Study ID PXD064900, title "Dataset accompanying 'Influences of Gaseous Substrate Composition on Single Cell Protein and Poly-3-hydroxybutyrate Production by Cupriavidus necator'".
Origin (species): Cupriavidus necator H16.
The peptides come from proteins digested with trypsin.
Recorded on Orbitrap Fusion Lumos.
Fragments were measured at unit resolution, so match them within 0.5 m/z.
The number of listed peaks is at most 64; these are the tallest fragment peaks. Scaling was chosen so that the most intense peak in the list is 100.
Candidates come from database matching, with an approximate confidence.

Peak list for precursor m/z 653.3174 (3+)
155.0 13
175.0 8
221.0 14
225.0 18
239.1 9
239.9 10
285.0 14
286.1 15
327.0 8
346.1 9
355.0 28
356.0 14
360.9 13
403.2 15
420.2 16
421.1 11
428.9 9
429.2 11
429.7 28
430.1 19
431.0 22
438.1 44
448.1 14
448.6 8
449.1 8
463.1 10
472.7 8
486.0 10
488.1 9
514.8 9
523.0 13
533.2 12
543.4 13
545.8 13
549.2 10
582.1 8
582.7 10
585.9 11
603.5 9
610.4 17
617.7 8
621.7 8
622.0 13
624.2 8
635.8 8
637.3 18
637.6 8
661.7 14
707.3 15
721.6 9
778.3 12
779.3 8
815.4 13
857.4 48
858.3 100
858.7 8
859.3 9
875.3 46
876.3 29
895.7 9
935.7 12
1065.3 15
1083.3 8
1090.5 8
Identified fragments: 175.0 y1, 549.2 y4, 707.3 y6, 778.3 y7, 875.3 y8, 438.1 y8^2, 935.7 y17^2, 624.2 y17^3, 225.0 b2, 582.1 b5, 448.1 b8^2, 1083.3 b10, 661.7 b13^2, 857.4 y8-H2O, 533.2 b10-H2O^2, 858.3 y8-NH3 or y16-H2O^2, 876.3 y8 13C
Proposed peptide: SHDNKPTDSTPAASNFLR - near certain
PTMs: none
Chemical formula: C82H128N26O30
Error: +0.7 ppm
Matched intensity: 42%
Backbone bonds with an ion: 10 of 17
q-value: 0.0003
Protein match: Glutamine--tRNA ligase (glnS, Q0K808)
Observed mass: 1956.930 Da